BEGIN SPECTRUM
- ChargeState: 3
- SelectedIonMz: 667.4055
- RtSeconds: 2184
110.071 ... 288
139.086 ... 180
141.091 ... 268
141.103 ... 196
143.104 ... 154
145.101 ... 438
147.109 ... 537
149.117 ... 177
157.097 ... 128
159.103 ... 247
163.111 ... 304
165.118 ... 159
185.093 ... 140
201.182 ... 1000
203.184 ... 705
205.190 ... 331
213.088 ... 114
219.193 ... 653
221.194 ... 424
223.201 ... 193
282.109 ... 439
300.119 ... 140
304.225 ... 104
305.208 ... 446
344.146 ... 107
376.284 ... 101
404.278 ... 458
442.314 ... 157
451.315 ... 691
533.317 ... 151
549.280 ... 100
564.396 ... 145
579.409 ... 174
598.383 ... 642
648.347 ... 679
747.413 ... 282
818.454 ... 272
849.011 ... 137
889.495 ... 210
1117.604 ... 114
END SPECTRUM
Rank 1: [iTRAQ8plex]-VEDVAALDK[iTRAQ8plex]K[iTRAQ8plex]
Reliability: firm
Chemical formula: C68[13C]21H154N21[15N]3O26
Theoretical neutral mass: 1999.2082 Da
Mass error: -6.7 ppm
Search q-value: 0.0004
Neutral mass: 1999.195 Da
Order not fixed by the main ion series: L7-D8
Peak assignments: {"451.315": "y1", "648.347": "b3", "404.278": "b1", "305.208": "cleaved tag", "747.413": "b4", "818.454": "b5", "889.495": "b6", "442.314": "y2++", "533.317": "b2", "1117.604": "b8", "344.146": "int. EDV", "376.284": "a1"}

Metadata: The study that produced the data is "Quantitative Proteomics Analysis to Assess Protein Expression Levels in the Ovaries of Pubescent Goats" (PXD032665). The sample derives from Capra hircus. The proteins were cleaved with trypsin. The data come from Q Exactive HF.